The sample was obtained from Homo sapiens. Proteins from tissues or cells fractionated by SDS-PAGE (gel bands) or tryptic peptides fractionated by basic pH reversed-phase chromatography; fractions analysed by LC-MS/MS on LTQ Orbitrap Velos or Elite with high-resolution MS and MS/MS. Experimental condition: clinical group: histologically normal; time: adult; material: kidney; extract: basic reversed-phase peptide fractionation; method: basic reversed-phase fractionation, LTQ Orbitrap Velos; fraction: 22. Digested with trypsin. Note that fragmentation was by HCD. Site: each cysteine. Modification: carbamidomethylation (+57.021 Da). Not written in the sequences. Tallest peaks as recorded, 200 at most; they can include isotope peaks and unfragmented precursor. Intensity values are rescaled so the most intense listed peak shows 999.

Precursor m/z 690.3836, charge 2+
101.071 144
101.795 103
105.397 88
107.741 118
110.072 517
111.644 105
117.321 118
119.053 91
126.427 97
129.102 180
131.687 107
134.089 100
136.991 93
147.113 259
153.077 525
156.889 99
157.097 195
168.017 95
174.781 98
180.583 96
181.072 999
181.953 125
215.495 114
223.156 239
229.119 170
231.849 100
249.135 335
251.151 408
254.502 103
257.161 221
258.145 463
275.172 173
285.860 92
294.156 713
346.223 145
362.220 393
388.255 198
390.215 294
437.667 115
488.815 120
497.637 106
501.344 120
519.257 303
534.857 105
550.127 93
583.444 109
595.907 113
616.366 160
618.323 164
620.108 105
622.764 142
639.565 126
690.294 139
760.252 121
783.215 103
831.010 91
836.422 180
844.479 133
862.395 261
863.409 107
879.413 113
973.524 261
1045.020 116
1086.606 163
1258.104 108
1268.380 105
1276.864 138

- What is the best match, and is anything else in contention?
  [Carbamyl]-HLLEVEDLLQK (prob. 99%)

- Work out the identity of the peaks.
  181.072  b1
294.156  b2
153.077  a1
110.072  Imm-H
258.145  y2-NH3
973.524  y8
147.113  y1
257.161  y2-H2O
388.255  y3
129.102  y1-H2O
275.172  y2
1086.606  y9
616.366  y5
101.071  Imm-Q
844.479  y7
501.344  y4